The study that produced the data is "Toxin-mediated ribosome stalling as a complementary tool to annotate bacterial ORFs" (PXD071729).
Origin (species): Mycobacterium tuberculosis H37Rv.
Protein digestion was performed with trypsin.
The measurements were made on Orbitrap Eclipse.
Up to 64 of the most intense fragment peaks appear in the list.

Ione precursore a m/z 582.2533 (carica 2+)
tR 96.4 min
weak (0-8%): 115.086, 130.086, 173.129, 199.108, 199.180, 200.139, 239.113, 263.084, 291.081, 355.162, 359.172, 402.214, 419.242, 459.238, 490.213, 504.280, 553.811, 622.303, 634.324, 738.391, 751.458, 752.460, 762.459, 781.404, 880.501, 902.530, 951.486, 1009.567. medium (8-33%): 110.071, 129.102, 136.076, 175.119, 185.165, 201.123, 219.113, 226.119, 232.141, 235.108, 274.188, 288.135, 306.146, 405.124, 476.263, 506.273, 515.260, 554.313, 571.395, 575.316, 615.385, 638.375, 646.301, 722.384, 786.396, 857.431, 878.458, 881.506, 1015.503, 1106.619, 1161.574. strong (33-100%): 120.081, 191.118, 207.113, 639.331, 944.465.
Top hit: C(+39.99)FNIMPADGR, probability 75%
Assignments: 175.119 y1, 232.141 y2, 515.260 y5, 646.301 y6, 291.081 b2, 405.124 b3, 263.084 a2, 120.081 imm(F)